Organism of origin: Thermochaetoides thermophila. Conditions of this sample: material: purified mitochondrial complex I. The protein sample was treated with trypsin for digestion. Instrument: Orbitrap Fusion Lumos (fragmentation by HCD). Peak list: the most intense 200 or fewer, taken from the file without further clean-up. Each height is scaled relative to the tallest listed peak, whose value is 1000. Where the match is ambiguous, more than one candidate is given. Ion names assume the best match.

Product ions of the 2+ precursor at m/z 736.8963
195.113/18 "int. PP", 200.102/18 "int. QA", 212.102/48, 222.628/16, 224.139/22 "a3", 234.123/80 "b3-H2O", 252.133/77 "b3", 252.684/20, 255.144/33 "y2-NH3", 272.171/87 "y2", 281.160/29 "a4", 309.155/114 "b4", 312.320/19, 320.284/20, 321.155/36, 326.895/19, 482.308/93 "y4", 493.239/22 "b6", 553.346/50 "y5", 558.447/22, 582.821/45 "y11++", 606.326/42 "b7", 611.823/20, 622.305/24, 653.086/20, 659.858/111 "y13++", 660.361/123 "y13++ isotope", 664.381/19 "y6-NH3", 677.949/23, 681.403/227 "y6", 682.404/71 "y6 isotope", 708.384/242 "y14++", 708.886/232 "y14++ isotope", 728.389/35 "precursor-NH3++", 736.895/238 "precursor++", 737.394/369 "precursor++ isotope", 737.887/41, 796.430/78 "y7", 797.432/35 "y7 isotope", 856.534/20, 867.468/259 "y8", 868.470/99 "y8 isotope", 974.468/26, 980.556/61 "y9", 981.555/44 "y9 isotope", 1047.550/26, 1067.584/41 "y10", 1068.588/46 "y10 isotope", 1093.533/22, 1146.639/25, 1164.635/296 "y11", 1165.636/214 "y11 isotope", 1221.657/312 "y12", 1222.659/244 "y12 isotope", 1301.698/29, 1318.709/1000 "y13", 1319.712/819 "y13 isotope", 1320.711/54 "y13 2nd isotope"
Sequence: GPPGPSIADQAPIPR (confidence 99%)
Modifications: none
Chemical formula: C65H105N19O20
Precursor mass error: -0.2 ppm
Bonds covered: 12 of 14
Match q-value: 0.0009
Protein: Exocyst complex component EXO84 (CTHT_0034630, G0S6E5)
Taxon: Chaetomium thermophilum